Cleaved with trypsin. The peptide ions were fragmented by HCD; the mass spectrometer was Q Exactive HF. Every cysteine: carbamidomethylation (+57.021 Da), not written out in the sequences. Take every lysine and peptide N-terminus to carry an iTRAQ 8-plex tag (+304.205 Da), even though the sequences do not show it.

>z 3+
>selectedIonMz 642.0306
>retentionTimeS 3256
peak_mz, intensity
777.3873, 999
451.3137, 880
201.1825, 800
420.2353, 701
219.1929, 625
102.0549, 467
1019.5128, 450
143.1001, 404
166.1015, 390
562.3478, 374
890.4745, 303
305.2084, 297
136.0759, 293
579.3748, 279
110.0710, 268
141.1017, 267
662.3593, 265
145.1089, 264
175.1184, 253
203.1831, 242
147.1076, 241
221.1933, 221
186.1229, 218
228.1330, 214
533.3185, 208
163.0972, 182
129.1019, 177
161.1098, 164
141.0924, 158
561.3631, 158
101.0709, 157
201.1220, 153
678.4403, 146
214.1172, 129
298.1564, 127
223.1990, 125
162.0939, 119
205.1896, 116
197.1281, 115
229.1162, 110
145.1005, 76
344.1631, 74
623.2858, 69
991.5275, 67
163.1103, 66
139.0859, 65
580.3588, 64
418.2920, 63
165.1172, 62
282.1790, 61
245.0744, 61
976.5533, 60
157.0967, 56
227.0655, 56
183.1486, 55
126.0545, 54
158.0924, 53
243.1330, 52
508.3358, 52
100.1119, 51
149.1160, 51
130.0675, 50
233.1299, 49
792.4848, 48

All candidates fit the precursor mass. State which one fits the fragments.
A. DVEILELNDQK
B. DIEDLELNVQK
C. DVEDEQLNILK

B, which is DIEDLELNVQK. b and y ions matched: 3 for A, 10 for B and 2 for C.

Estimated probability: 99%
Explained peaks: {"451.3137": "y1", "579.3748": "y2", "678.4403": "y3", "792.4848": "y4", "420.2353": "b1", "533.3185": "b2", "662.3593": "b3", "777.3873": "b4", "890.4745": "b5", "1019.5128": "b6", "561.3631": "y2-H2O", "562.3478": "y2-NH3", "101.0709": "immonium Q", "102.0549": "immonium E", "305.2084": "whole tag"}